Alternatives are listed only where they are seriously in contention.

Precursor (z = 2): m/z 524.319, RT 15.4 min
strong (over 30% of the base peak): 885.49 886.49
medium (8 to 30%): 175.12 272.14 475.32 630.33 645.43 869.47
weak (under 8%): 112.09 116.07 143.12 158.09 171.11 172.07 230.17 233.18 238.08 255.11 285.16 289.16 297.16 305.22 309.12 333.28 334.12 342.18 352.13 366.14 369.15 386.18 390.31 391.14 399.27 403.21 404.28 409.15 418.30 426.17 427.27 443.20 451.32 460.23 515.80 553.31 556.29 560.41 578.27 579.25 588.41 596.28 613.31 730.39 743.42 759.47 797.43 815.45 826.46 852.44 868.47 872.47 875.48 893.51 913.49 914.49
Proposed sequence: (tmtpro)-LGLGNNR - 99%
Elemental formula: C38[13C]7H79N13[15N]2O13; Calculated monoisotopic mass: 1046.6157 Da; Share of listed intensity explained: 36%; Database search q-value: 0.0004; Protein's organism: Mus musculus; Order not fixed by the main ion series: none
Peak identities:
y1	175.12
y2	289.16
y3	403.21
y4	460.23
y6	630.33
b1	418.30
b2	475.32
b3	588.41
b4	645.43
b5	759.47
y1-NH3	158.09
y2-NH3	272.14
y3-NH3	386.18
y4-NH3	443.20
y5-NH3	556.29
y6-NH3	613.31
a1	390.31
a3	560.41
p-NH3++	515.80
int(LGN)	285.16
int(GLGN)	342.18
immonium R-NH3	112.09
tag ion	305.22

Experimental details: Sample from Mus musculus. Recorded for this sample: run type: fraction series; material: white adipose tissue; fraction: basic pH reverse phase fraction 34. Cleaved with trypsin. Peptides were fragmented with HCD and the spectra were recorded on Q Exactive HF.